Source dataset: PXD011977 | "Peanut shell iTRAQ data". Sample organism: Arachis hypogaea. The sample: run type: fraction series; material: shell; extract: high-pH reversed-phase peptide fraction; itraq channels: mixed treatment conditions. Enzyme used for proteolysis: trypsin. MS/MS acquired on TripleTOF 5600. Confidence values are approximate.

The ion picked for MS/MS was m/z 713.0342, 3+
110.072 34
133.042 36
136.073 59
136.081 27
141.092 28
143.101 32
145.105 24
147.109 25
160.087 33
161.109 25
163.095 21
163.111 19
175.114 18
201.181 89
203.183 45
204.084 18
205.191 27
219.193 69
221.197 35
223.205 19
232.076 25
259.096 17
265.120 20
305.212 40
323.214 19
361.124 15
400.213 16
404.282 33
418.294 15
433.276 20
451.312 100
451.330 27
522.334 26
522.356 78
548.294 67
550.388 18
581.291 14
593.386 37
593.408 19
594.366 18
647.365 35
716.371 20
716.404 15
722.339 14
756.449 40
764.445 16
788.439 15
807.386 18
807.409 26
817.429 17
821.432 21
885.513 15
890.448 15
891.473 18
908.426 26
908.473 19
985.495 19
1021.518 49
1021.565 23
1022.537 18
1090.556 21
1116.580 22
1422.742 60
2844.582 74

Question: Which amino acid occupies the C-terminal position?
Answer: Lysine, symbol K.

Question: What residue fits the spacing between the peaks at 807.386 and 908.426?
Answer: Here the gap is 101.040, a match for threonine (T) with its residue mass of 101.048.

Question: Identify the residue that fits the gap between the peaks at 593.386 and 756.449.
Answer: They sit 163.063 apart, and that matches tyrosine (Y) (residue mass 163.063).

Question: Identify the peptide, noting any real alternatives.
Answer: (+304.21)-QDVC(+57.02)TLC(+57.02)AEYAAK(+304.21)
Confidence in the match: confident, 99%

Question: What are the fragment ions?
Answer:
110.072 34 none
133.042 36 imm C(cam)
136.073 59 imm Y
136.081 27 none
141.092 28 none
143.101 32 none
145.105 24 none
147.109 25 none
160.087 33 none
161.109 25 none
163.095 21 none
163.111 19 none
175.114 18 none
201.181 89 none
203.183 45 none
204.084 18 none
205.191 27 none
219.193 69 none
221.197 35 none
223.205 19 none
232.076 25 none
259.096 17 none
265.120 20 none
305.212 40 tag ion
323.214 19 none
361.124 15 none
400.213 16 none
404.282 33 none
418.294 15 none
433.276 20 b1
451.312 100 y1
451.330 27 none
522.334 26 none
522.356 78 y2
548.294 67 b2
550.388 18 none
581.291 14 none
593.386 37 y3
593.408 19 none
594.366 18 none
647.365 35 b3
716.371 20 none
716.404 15 none
722.339 14 none
756.449 40 y4
764.445 16 none
788.439 15 none
807.386 18 b4
807.409 26 none
817.429 17 none
821.432 21 none
885.513 15 y5
890.448 15 b5-H2O
891.473 18 none
908.426 26 b5
908.473 19 none
985.495 19 none
1021.518 49 b6
1021.565 23 none
1022.537 18 none
1090.556 21 none
1116.580 22 y7
1422.742 60 none
2844.582 74 none

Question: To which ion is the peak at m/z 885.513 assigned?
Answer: The identity of the m/z 885.513 peak is y5: the last 5 residues (EYAAK), charge 1+.